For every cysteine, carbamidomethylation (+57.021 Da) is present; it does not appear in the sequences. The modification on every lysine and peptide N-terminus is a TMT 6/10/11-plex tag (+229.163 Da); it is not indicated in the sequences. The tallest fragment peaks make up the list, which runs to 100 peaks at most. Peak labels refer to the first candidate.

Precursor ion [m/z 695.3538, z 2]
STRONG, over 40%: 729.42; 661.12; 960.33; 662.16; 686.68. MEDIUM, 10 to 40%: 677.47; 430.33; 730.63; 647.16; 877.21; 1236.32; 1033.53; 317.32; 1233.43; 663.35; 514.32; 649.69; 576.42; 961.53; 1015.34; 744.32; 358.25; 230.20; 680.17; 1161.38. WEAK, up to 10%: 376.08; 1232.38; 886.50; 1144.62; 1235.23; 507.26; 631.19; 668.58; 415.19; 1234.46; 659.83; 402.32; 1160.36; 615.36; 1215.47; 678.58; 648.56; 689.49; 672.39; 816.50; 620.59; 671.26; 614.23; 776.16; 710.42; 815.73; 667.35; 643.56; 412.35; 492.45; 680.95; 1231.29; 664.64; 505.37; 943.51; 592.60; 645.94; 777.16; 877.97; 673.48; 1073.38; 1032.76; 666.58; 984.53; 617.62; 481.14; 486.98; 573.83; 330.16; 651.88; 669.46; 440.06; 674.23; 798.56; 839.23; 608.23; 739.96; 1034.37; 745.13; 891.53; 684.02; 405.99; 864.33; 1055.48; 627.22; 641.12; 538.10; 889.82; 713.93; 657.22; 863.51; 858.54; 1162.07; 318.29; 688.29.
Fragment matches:
661.12  y6+
863.51  y8+ +SD
960.33  y9+ +P
317.32  b1+ +S
430.33  b2+ +L
729.42  b5+ +PSD
816.50  b6+ +S
984.53  b8+ +PA
1215.47  b10+ +AC
943.51  y9-NH3+
412.35  b2-H2O+
798.56  b6-H2O+
402.32  a2+
686.68  p-H2O++
662.16  y6+ M+1
Possible identities: {"SLPSDSPAACR": "99%"}
Modified residues: only the fixed ones
Chemical formula: C54[13C]4H97N16[15N]O20S
Precursor error: +0.7 ppm
Bond coverage: 7 of 10
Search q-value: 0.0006
Precursor neutral mass: 1388.693 Da

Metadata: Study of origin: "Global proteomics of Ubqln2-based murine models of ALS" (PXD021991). Species listed for the study: Homo sapiens and Mus musculus. Experimental condition: material: hippocampus; tmt channels: Ubqln2 knockout and wild type littermates mixed; method: TMT10-plex SPS-MS3, Orbitrap Fusion; fraction: 11. Proteolysis: trypsin. Fragmented using CID. Fragments were measured at unit resolution, so match them within 0.5 m/z.